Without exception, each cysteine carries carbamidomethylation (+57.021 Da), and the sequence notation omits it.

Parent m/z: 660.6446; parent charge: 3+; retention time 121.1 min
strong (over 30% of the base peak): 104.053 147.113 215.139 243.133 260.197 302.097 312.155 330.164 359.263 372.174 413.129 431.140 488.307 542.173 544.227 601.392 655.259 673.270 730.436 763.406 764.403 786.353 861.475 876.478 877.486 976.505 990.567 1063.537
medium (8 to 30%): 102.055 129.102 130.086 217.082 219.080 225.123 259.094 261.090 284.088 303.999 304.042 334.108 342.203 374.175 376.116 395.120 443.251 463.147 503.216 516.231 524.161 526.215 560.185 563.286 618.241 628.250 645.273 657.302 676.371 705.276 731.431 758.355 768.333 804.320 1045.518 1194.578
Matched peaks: 147.113 y(1); 260.197 y(2); 359.263 y(3); 488.307 y(4); 601.392 y(5); 730.436 y(6); 861.475 y(7); 976.505 y(8); 1063.537 y(9); 1194.578 y(10); 243.133 b(2); 544.227 b(5); 673.270 b(6); 786.353 b(7); 129.102 y(1)-H2O; 130.086 y(1)-NH3; 1045.518 y(9)-H2O; 225.123 b(2)-H2O; 526.215 b(5)-H2O; 655.259 b(6)-H2O; 215.139 a(2); 330.164 a(3); 516.231 a(5); 645.273 a(6); 758.355 a(7); 219.080 internal MS; 259.094 internal EE; 261.090 internal ME; 284.088 internal EN[Deamidated]G-H2O; 302.097 internal EN[Deamidated]G; 334.108 internal MSD; 342.203 internal LEV; 372.174 internal EEL; 374.175 internal ELM; 376.116 internal DME; 431.140 internal EN[Deamidated]GE; 463.147 internal SDME; 503.216 internal EELM; 102.055 E immonium; 104.053 M immonium
Interpretation: IEN[Deamidated]GEELMSDMELEVLK
Confidence: probable, 95%
PTMs: deamidation on N3 | Calculated monoisotopic mass: 1978.9115 Da | Mass error: +0.2 ppm | Bonds covered: 13 of 16 | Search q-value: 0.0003 | Neutral mass: 1978.912 Da | Order taken from the database: I1-E2, N3-E5

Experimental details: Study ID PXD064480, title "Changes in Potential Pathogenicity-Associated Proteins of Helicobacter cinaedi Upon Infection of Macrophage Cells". The specimen is from Helicobacter cinaedi CCUG 18818 = ATCC BAA-847. Bacterial cells lysed in SDS/urea, reduced with DTT, alkylated with iodoacetamide, trypsin digested, StageTip desalted; nanoLC on 50 cm C18 column, Q Exactive HF-X DDA top-15 HCD; Mascot and X! Tandem search. The sample: strain: ATCC BAA-847. The peptides come from proteins digested with trypsin.